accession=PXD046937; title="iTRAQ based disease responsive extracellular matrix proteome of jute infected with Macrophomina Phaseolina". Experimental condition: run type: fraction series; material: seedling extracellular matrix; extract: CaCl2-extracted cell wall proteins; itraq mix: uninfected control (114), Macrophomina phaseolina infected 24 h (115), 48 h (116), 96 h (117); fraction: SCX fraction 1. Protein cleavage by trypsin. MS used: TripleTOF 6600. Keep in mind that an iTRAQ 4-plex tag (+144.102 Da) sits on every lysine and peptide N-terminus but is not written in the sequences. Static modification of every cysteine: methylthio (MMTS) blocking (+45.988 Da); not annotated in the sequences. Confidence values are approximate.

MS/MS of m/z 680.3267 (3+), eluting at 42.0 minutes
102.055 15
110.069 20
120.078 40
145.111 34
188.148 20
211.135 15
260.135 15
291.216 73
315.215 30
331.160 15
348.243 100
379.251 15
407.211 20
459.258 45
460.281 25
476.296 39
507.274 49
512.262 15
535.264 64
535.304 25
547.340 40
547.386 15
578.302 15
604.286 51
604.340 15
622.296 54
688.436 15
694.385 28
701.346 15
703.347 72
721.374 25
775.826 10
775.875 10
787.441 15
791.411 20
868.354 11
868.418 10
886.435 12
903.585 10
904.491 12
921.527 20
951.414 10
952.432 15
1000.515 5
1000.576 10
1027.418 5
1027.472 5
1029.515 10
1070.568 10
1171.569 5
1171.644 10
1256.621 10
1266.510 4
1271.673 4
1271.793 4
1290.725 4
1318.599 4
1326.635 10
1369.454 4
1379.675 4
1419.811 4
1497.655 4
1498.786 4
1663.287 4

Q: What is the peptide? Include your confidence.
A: DFQSVM(+15.99)TCLNFAQGK
Chance of being right: 99%
Other candidates: nothing close

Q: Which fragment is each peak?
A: 291.216 (y1 +K), 476.296 (y3 +QG), 547.340 (y4 +A), 921.527 (y7 +LNF), 1171.569 (y9 +TC), 1318.599 (y10 +M(+15.99)), 260.135 (b1 +D), 407.211 (b2 +F), 535.264 (b3 +Q), 622.296 (b4 +S), 721.374 (b5 +V), 791.411 (y6-NH3), 904.491 (y7-NH3), 604.286 (b4-H2O), 703.347 (b5-H2O), 952.432 (b7-NH3), 507.274 (a3), 120.078 (immonium F), 145.111 (whole tag)

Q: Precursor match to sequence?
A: The m/z should be 680.3261 in theory, so the error is +0.8 ppm.